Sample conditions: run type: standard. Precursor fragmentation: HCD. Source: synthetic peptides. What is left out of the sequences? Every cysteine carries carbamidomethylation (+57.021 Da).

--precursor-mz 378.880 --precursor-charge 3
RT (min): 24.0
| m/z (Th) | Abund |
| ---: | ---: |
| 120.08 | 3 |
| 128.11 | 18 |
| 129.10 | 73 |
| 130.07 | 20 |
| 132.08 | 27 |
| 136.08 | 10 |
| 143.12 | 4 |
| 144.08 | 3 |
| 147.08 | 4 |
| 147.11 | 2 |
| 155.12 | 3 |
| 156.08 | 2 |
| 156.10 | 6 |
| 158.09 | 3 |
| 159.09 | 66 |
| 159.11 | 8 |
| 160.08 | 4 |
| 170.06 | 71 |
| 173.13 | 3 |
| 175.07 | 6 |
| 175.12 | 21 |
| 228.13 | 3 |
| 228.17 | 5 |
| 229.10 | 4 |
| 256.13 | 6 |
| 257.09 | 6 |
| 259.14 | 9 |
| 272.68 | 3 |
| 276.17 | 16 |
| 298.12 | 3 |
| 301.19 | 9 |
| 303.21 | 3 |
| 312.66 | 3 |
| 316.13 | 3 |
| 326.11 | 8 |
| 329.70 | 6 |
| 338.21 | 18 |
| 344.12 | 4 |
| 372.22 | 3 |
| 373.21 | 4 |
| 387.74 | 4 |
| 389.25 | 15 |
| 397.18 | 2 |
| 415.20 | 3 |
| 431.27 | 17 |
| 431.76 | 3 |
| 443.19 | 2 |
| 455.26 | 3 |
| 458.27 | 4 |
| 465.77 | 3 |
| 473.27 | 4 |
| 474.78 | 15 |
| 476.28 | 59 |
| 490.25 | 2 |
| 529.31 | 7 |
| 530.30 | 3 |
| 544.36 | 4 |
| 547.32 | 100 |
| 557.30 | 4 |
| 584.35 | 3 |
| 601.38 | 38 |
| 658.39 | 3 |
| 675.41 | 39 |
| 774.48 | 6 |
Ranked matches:
#1 WSSVKASLTR 0.99
Modifications: none
Monoisotopic mass: 1133.6193 Da
Observed mass: 1133.618 Da
Order not shown by the fragments: none
Peaks accounted for: y5 at 547.32; Imm-W at 159.09; y4 at 476.28; y6 at 675.41; y1 at 175.12; y6++ at 338.21; y2 at 276.17; y3 at 389.25; y9++ at 474.78; y2-NH3 at 259.14; y5-H2O at 529.31; y7 at 774.48; internal SS at 175.07; y6-NH3++ at 329.70; internal VK at 228.17; internal SS-CO at 147.08; y4-H2O at 458.27; y7++ at 387.74; precursor-NH3+++ at 373.21; y1-NH3 at 158.09; y9-H2O++ at 465.77; y6-NH3 at 658.39; y3-NH3 at 372.22